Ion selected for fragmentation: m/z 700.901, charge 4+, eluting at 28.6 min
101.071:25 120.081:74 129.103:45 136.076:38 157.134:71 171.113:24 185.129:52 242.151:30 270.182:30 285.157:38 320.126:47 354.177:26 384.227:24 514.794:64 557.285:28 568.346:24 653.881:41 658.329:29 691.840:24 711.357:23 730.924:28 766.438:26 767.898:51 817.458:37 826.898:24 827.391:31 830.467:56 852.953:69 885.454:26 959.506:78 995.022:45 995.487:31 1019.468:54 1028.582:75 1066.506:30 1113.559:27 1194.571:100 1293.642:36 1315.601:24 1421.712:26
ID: NLREGDKVPLALPGAQLPNGLTIQASK (confidence 60%)
Precursor neutral mass: 2799.575 Da
Ions assigned:
101.071  immonium Q
129.103  y1-H2O
514.794  y10^2
653.881  b12^2
730.924  b14^2
766.438  b15^2
830.467  b16^2
1028.582  y10
Apparently also in the isolation window: LAGGVAVIQVGAATETEMKEK (3+, m/z 701.38): b2 185.129, b3 242.151, b7 568.346, y11 1194.571, y12 1293.642, y13 1421.712

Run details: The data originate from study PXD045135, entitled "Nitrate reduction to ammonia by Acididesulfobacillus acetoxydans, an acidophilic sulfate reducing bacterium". Derived from Acididesulfobacillus acetoxydans. Sample conditions: strain: DSM 29876; material: cells; medium: anoxic basal medium with glycerol and yeast extract; time: mid-exponential phase; treatment: sulfate as electron acceptor (20 mM sulfate). Protease used: trypsin. MS2 spectra: HCD, acquired on Orbitrap Exploris 480.